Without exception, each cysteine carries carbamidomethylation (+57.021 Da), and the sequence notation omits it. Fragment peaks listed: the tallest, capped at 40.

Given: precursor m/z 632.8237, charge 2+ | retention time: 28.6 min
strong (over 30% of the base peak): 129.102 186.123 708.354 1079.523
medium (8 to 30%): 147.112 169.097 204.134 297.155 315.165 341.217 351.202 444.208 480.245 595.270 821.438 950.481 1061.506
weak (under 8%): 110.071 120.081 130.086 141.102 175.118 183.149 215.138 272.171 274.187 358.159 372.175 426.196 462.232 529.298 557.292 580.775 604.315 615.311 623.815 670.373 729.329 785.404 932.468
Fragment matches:
F immonium 120.081
y1-18 129.102
y1-17 130.086
y1 147.112
b2-17 169.097
b2 186.123
y2 204.134
b3-18 297.155
b3 315.165
y3 351.202
int(LDE) 358.159
int(EEI) 372.175
b4-18 426.196
b4 444.208
y4-18 462.232
y4 480.245
a5 529.298
b5 557.292
y5 595.270
y10^2 604.315
precursor-18^2 623.815
b6 670.373
y6 708.354
b7 785.404
y7 821.438
y8-18 932.468
y8 950.481
b9 1061.506
y9 1079.523
Peptide: GKEEILDEFGK
Confidence: near certain, 99%
Modified residues: none | Theoretical neutral mass: 1263.6347 Da | Precursor mass error: -1.5 ppm | Share of listed intensity explained: 88% | Backbone bonds with an ion: 10 of 10 | Protein: RRM domain-containing protein (NEZAVI_LOCUS9636, A0A9P0HDL2) | Taxon: Nezara viridula | Residues whose order the peaks leave open: none

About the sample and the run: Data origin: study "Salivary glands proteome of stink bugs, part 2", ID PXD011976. Origin (species): Nezara viridula. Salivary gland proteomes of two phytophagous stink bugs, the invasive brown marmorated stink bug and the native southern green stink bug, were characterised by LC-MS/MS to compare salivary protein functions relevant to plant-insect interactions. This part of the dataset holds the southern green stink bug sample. enzyme=trypsin. Mass spectrometer used: Q Exactive Plus.